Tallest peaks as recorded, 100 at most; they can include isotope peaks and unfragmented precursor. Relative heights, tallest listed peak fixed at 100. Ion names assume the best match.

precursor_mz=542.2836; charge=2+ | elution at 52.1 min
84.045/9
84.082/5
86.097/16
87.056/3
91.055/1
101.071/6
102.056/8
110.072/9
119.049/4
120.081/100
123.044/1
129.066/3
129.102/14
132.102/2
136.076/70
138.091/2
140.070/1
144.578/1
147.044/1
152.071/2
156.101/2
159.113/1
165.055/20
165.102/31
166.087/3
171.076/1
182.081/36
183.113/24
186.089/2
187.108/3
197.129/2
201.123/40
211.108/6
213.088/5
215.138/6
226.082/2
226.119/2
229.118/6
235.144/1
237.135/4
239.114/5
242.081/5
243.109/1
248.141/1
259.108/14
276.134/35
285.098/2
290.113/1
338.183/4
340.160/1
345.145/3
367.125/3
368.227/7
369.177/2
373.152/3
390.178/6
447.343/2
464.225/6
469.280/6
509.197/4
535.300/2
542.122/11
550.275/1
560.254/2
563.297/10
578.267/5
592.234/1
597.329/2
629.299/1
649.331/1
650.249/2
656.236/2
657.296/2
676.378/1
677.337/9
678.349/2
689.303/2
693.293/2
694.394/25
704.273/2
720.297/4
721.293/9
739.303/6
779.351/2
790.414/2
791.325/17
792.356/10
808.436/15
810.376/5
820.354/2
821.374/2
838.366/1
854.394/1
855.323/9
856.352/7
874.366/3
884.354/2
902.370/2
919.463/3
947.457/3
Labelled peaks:
132.102,y1+ +I
368.227,y3+ +HV
469.280,y4+ +T
235.144,y4++
597.329,y5+ +Q
694.394,y6+ +P
808.436,y7+ +N
276.134,b2+ +FQ
390.178,b3+ +N
676.378,y6-H2O+
790.414,y7-H2O+
919.463,y8-NH3+
259.108,b2-NH3+
373.152,b3-NH3+
248.141,a2+
338.183,int THV
340.160,int QNP
464.225,int PQTH
563.297,int PQTHV
84.045,immonium Q-NH3
86.097,immonium L/I
87.056,immonium N
101.071,immonium Q
110.072,immonium H
120.081,immonium F
Assignment: FQNPQTHVI, confident
Modified residues: none | Error: +1.6 ppm | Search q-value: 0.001 | Organism: Homo sapiens

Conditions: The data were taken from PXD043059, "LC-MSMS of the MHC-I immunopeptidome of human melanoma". In terms of species, the sample is from Homo sapiens. Digestion: none; peptides measured without protease treatment. Instrument: orbitrap.